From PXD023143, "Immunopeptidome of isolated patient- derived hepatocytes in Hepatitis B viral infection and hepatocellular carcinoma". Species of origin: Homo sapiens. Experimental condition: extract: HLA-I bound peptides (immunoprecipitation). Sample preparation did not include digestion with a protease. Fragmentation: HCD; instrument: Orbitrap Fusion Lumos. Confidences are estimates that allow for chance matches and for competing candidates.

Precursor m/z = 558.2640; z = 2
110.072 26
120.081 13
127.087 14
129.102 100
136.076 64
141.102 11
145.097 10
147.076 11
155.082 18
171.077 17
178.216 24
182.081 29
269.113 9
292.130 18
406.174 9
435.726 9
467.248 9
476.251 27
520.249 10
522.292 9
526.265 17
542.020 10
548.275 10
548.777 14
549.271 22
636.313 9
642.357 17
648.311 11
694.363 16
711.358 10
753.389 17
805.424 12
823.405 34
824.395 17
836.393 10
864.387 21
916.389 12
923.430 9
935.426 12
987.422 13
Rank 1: KAYISM[+15.9949]HSY
Confidence: 99%
Chemical formula: C50H74N12O15S; Monoisotopic mass: 1114.5117 Da; Precursor mass error: +1.5 ppm; Matched intensity: 26%; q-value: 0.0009; From protein: Carboxypeptidase B2 (CPB2, Q96IY4); Location: 304-312; Precursor neutral mass: 1114.513 Da; Order taken from the database: Y3-M6
Ions assigned:
- 182.081: y1
- 269.113: y2
- 406.174: y3
- 916.389: y7
- 987.422: y8
- 923.430: y8-CH4SO
- 526.265: precursor-CH4SO++
- 110.072: Imm-H
- 136.076: Imm-Y